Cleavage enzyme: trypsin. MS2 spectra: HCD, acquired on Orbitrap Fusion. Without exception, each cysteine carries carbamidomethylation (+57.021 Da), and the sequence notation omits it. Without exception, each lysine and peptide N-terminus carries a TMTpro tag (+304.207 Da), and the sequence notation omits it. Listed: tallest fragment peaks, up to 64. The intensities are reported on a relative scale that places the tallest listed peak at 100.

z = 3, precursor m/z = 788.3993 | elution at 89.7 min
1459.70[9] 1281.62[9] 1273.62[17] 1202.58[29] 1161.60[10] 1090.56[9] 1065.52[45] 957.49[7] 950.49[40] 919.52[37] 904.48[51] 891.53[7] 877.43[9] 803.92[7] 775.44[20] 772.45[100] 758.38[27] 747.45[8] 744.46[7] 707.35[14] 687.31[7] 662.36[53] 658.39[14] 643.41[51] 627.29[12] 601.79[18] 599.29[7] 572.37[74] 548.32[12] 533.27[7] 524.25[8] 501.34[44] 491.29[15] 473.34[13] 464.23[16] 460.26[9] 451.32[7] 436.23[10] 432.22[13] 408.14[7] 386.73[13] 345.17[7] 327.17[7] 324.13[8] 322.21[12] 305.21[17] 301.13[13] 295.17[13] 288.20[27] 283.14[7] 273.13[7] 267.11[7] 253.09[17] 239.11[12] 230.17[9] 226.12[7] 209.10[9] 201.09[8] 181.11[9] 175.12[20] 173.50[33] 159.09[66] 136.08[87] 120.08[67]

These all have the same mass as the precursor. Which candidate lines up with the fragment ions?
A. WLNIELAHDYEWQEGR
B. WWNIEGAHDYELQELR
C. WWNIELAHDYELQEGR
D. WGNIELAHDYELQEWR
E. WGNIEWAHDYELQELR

Option: E; peptide: WGNIEWAHDYELQELR. Matched b and y ions by option: 2 for A, 15 for B, 4 for C, 7 for D and 17 for E.

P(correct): 99%
What each peak is:
- y1, 175.12
- y2, 288.20
- y5, 658.39
- y7, 950.49
- y8, 1065.52
- y9, 1202.58
- y9 2+, 601.79
- y10, 1273.62
- y11, 1459.70
- b1, 491.29
- b2, 548.32
- b3, 662.36
- b4, 775.44
- b5, 904.48
- b6, 1090.56
- b7, 1161.60
- b9 2+, 707.35
- a4, 747.45
- internal-AH-CO, 181.11
- internal-AH, 209.10
- internal-HD, 253.09
- internal-AHD, 324.13
- internal-DYE, 408.14
- Y immonium, 136.08
- W immonium, 159.09
- cleaved tag, 305.21